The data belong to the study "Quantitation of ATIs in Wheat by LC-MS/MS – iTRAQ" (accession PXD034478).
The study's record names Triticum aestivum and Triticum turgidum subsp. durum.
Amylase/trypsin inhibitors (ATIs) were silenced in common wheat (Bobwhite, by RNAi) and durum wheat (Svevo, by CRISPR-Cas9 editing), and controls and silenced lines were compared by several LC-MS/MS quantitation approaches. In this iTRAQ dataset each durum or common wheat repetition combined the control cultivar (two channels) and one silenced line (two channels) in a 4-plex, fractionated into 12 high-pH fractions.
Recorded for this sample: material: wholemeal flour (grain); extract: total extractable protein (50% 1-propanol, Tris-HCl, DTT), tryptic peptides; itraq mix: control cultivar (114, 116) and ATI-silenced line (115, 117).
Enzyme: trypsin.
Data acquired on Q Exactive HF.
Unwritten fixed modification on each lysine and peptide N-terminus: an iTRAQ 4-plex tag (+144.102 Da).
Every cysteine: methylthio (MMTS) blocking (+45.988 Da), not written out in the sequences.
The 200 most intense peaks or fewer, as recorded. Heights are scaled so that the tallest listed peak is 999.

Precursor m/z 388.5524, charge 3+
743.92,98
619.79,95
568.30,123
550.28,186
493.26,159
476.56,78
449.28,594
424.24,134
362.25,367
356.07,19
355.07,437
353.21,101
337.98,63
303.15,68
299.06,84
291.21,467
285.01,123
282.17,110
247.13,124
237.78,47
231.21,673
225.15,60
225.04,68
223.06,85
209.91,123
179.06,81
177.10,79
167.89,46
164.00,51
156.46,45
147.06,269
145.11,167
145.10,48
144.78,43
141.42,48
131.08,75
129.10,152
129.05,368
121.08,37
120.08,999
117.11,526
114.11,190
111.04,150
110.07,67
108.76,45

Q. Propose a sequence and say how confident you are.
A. HAASGFSAK
Confidence: almost certain
Other contenders: none in contention

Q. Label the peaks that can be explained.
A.
110.07  Imm-H
114.11  reporter
117.11  reporter
120.08  Imm-F
121.08  Imm-F+i
145.11  tag ion
177.10  b2^2
225.15  y3^2
247.13  b4-H2O^2
282.17  b1
291.21  y1
353.21  b2
362.25  y2
424.24  b3
449.28  y3
493.26  b4-H2O
550.28  b5-H2O
568.30  b5